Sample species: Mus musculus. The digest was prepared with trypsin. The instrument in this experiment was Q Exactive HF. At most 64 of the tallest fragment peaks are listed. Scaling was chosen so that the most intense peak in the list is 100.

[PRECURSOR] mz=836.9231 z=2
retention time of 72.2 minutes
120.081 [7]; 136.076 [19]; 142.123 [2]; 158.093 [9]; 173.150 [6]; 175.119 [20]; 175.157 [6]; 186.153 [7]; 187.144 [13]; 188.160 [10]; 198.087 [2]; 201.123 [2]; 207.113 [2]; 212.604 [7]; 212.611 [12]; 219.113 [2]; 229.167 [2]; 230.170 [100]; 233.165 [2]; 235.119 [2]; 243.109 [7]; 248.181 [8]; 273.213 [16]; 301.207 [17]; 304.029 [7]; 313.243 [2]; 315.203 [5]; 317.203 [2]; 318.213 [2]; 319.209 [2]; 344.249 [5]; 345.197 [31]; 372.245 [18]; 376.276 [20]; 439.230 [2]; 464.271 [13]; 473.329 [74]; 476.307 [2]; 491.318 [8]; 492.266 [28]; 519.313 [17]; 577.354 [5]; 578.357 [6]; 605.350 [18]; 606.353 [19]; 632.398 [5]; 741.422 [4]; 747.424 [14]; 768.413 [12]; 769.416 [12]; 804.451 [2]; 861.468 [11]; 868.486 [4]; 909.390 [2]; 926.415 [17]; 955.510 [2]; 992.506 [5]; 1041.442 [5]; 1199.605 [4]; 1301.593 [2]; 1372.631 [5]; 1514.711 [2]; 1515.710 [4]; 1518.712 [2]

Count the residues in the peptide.
The peptide is 12 residues long.

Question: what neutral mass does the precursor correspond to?
1671.832 Da, the result of (m/z minus 1.00728) times 2.

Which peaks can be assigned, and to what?
| m/z | ion |
|---|---|
| 175.12 | y1 +R |
| 439.23 | y3 +YT |
| 926.42 | y7 |
| 1041.44 | y8 +D |
| 1301.59 | y10 +FI |
| 1372.63 | y11 +A |
| 301.21 | b1 +[TMT6plex]-A |
| 372.25 | b2 +A |
| 519.31 | b3 +F |
| 632.40 | b4 +I |
| 747.42 | b5 +D |
| 861.47 | b6 +N |
| 992.51 | b7 +M |
| 158.09 | y1-NH3 |
| 909.39 | y7-NH3 |
| 273.21 | a1 |
| 344.25 | a2 |
| 491.32 | a3 |
| 120.08 | Imm-F |
| 136.08 | Imm-Y |
| 230.17 | cleaved tag |

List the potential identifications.
[TMT6plex]-AAFIDNMNQYTR (0.99)

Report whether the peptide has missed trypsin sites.
None were missed.

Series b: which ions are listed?
b1, b2, b3, b4, b5, b6 and b7.